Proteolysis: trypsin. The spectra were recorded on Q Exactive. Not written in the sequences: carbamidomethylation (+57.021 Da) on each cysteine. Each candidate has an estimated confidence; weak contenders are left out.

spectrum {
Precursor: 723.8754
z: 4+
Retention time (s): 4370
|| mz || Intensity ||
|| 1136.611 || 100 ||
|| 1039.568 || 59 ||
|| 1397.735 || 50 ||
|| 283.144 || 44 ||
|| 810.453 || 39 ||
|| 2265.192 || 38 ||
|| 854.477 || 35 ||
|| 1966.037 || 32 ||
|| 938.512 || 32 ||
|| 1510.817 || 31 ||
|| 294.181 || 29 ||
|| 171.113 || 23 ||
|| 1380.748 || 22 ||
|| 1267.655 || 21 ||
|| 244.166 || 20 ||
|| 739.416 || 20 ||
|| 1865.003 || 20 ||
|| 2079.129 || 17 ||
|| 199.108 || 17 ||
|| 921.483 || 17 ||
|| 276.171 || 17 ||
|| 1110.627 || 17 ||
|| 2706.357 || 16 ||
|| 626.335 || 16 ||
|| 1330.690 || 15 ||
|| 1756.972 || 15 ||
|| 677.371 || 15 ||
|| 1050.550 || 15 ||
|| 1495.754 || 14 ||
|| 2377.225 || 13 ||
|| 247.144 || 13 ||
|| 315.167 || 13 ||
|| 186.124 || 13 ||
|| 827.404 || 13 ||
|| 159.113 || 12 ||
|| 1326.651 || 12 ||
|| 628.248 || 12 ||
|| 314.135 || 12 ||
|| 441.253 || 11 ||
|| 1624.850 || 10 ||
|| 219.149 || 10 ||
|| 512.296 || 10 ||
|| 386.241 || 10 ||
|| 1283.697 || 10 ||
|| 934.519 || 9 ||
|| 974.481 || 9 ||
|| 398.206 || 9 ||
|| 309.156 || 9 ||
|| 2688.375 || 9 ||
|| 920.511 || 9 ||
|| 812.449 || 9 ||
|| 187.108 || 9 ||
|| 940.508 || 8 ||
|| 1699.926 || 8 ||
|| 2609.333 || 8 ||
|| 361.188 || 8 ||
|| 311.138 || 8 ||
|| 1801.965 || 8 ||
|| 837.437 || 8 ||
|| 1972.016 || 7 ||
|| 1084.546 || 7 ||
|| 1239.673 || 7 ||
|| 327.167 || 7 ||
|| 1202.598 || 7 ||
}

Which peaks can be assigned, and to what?
294.181 = y(2), 441.253 = y(3), 677.371 = y(5), 934.519 = y(7), 1267.655 = y(10), 1380.748 = y(11), 1495.754 = y(12), 1865.003 = y(16), 1966.037 = y(17), 2079.129 = y(18), 2265.192 = y(20), 2609.333 = y(23), 2706.357 = y(24), 187.108 = b(2), 1397.735 = b(14), 276.171 = y(2)-H2O, 2688.375 = y(24)-H2O, 159.113 = a(2), 314.135 = internal-PTD, 512.296 = internal-HVFK

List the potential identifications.
VSPTDQGELTGALKDLGFEKEHVFKF
Est. probability: 99%
Also possible: none